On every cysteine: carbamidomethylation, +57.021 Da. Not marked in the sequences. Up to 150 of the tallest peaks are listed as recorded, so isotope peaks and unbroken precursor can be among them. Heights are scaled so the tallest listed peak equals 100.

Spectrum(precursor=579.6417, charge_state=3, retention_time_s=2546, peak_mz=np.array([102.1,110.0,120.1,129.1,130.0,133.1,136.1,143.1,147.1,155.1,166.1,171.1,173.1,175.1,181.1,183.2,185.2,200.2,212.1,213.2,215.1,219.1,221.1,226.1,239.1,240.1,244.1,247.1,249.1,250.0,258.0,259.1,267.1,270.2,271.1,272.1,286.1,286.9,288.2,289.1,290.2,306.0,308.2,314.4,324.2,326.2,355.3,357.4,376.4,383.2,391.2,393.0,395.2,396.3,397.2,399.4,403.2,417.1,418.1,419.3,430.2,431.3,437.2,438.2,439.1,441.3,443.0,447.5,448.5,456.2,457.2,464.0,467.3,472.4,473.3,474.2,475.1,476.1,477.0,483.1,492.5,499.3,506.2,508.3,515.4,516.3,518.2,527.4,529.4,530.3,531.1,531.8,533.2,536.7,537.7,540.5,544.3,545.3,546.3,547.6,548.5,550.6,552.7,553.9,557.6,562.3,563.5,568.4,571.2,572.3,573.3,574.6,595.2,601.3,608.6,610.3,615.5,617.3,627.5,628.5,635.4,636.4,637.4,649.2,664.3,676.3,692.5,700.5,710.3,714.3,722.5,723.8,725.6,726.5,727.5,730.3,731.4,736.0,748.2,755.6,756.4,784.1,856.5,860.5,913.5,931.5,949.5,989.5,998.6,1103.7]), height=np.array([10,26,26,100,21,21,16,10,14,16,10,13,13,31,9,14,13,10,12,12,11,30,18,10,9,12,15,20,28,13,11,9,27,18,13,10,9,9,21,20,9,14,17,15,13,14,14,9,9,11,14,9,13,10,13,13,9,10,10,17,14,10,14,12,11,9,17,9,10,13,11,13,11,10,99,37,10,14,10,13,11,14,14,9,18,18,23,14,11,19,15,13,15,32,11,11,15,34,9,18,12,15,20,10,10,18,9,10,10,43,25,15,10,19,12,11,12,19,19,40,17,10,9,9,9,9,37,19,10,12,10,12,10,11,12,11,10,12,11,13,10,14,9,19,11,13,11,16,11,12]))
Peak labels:
175.1: y1 +R
473.3: y4 +PNS
572.3: y5 +V
700.5: y6 +K
860.5: y7 +C
989.5: y8 +E
601.3: y10 2+ +VL
736.0: y13 2+ +GIV
536.7: y14 3+ +H
267.1: b2 +EH
324.2: b3 +G
437.2: b4 +I
635.4: b6 +VV
249.1: b2-H2O
419.3: b4-H2O
617.3: b6-H2O
102.1: a1
110.0: immonium H
474.2: y4 isotope
Peptide call: EHGIVVLECKVPNSR, confident, 99%
Formula: C74H125N23O23S
Precursor mass error: -0.4 ppm
Bonds covered: 12 of 14
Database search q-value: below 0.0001
Protein: Obscurin-like protein 1 (Obsl1, D3YYU8)
Protein positions: 354-368
Observed mass: 1735.903 Da
Order taken from the database: P12-S14

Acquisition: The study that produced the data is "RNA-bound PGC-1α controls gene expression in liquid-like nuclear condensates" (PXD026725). Sample source (organism): Mus musculus. Protease used: trypsin. The fragment scans are low resolution (about ±0.5 m/z).